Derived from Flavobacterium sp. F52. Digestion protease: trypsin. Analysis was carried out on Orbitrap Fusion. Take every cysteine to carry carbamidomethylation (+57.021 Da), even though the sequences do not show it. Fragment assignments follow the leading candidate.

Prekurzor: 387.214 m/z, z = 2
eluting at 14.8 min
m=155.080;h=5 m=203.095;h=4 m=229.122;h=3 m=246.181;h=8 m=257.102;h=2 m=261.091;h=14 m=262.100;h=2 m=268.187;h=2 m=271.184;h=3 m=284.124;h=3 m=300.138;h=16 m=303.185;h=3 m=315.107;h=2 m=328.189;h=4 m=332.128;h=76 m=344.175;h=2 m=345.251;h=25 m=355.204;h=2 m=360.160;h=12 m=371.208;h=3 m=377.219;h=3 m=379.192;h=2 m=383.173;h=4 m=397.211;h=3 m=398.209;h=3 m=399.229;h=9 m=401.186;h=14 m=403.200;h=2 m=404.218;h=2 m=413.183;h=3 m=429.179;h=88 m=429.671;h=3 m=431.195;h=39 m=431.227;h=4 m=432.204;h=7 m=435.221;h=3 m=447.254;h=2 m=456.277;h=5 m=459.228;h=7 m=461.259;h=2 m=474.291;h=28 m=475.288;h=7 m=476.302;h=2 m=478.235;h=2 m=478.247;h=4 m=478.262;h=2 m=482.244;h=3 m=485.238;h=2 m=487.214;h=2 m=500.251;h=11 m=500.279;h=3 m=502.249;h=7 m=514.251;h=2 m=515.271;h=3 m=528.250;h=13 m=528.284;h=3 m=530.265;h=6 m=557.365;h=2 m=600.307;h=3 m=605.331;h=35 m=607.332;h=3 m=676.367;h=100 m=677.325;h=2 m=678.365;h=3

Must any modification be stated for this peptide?
No, nothing to report.

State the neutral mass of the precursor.
Applying (m/z − 1.00728) × 2 yields 772.413 Da.

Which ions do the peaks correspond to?
y_2 +VK 246.181, y_3 +V 345.251, y_4 +E 474.291, y_5 +M 605.331, y_6 +A 676.367, b_3 +PAM 300.138, b_4 +E 429.179, b_5 +V 528.250, y_4-H2O 456.277, a_4 401.186, a_5 500.251, ME internal 261.091, EVV internal 328.189, AME internal 332.128, MEV internal 360.160, AMEV internal 431.195, MEVV internal 459.228

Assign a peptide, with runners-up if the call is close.
PAMEVVK
Est. probability: 0.98
Also possible: none

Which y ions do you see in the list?
y2, y3, y4, y5 and y6.

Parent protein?
Substrate import-associated zinc metallohydrolase lipoprotein (BB050_03801, A0AAC9GJR1, Flavobacterium anhuiense), residues 83 to 89.

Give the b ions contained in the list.
b3, b4 and b5.

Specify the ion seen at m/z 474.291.
m/z 474.291 is y_4: the last 4 residues (EVVK), charge 1+.